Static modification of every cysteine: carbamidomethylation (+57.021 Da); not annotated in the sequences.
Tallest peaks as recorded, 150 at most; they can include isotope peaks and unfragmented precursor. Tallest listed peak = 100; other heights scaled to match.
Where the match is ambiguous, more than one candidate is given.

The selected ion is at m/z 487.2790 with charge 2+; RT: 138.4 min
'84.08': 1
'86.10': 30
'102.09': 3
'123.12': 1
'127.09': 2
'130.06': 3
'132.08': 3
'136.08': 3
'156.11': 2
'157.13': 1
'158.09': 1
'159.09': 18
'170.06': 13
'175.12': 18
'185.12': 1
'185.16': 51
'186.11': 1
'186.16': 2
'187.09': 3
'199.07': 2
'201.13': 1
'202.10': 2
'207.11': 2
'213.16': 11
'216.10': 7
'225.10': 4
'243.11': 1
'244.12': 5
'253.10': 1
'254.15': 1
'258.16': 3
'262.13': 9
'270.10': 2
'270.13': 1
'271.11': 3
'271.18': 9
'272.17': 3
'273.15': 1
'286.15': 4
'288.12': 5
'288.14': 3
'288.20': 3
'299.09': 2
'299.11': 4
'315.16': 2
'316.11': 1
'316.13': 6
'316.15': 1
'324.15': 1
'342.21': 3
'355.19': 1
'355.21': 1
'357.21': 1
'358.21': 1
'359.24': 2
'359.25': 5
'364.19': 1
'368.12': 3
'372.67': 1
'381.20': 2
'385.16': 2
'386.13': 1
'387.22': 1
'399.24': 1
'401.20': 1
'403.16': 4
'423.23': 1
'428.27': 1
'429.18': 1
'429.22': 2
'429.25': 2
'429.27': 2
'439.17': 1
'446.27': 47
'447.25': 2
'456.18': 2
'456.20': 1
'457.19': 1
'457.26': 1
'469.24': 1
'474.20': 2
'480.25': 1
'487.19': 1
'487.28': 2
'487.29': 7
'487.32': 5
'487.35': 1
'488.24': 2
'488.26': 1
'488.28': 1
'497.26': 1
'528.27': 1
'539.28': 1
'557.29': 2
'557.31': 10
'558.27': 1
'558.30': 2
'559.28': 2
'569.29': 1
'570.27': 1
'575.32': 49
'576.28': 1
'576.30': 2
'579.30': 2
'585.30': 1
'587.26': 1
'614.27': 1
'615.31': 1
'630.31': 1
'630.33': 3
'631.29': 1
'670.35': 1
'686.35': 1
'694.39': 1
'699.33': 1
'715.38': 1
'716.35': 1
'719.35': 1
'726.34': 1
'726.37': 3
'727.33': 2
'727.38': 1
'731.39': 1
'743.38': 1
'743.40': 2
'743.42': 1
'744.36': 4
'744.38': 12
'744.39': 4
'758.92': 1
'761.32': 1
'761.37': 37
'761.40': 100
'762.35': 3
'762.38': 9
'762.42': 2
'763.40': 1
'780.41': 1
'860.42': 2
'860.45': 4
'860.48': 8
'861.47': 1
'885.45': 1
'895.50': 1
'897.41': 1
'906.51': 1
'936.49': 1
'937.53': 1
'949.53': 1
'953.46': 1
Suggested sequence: LVWESAIR
ID confidence: 0.99
Modifications: none
Precursor mass error: +4.3 ppm
Cleavages seen: 7 of 7
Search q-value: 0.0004
Species: Xenopus laevis
Precursor neutral mass: 972.543 Da
Annotated peaks: 175.12 y1, 288.20 y2, 359.24 y3, 446.27 y4, 575.32 y5, 761.40 y6, 381.20 y6²⁺, 860.45 y7, 213.16 b2, 399.24 b3, 528.27 b4, 615.31 b5, 686.35 b6, 158.09 y1-NH3, 271.18 y2-NH3, 342.21 y3-NH3, 428.27 y4-H2O, 429.25 y4-NH3, 557.31 y5-H2O, 558.30 y5-NH3, 743.38 y6-H2O, 744.36 y6-NH3, 185.16 a2, 487.28 prec²⁺, 258.16 int(VW-CO), 270.10 int(ESA-H2O), 286.15 int(VW), 288.12 int(ESA), 316.13 int(WE), 401.20 int(ESAI), 403.16 int(WES), 474.20 int(WESA), 86.10 imm(L/I), 159.09 imm(W)

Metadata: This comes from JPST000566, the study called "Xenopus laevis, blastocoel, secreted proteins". The sample was prepared from Xenopus laevis. Digestion of the proteins employed trypsin.